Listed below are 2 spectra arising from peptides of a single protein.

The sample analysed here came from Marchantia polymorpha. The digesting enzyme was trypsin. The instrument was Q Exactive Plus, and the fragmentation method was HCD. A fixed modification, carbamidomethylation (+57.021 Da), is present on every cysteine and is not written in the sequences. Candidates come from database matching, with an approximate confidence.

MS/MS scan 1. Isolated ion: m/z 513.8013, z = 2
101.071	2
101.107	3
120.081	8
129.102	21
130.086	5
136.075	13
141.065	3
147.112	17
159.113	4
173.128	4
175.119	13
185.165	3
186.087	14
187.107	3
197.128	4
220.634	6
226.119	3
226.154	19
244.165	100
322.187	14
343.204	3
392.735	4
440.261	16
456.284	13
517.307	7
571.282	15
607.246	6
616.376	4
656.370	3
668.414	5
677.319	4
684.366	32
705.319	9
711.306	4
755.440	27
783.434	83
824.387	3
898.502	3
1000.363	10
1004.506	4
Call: DGRLEIVPK
Confidence in the match: confident, 98%
Fragment ions: 101.107 [K immonium]; 129.102 [y1-18]; 130.086 [y1-17]; 147.112 [y1]; 197.128 [int. VP]; 226.154 [y2-18]; 244.165 [y2]; 456.284 [y8^2+]; 571.282 [b5]; 656.370 [a6]; 684.366 [b6]; 755.440 [a7]; 783.434 [b7]

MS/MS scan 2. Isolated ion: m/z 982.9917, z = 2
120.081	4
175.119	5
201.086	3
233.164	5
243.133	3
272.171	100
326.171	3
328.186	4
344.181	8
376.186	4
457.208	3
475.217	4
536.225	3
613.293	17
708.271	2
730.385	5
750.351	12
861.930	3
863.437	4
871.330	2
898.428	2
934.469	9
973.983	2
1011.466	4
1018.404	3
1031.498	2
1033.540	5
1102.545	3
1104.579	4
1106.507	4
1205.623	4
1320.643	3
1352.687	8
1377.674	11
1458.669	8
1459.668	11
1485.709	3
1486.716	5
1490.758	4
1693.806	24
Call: IETMLGDTAVAIHPEDPR
Confidence in the match: confident, 99%
Fragment ions: 175.119 [y1]; 243.133 [b2]; 272.171 [y2]; 326.171 [b3-18]; 344.181 [b3]; 457.208 [b4-18]; 475.217 [b4]; 613.293 [y5]; 750.351 [y6]; 861.930 [y16^2+]; 863.437 [y7]; 934.469 [y8]; 973.983 [parent-18^2+]; 1031.498 [b10]; 1033.540 [y9]; 1102.545 [b11]; 1104.579 [y10]; 1205.623 [y11]; 1320.643 [y12]; 1352.687 [b13]; 1377.674 [y13]; 1490.758 [y14]; 1693.806 [b16]

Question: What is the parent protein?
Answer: valine--tRNA ligase (AXG93_1390s1080, A0A176W9S8).

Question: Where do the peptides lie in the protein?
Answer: IETMLGDTAVAIHPEDPR (333-350), DGRLEIVPK (492-500).

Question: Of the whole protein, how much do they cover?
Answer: Sequence coverage: 27/1065 residues, 3%.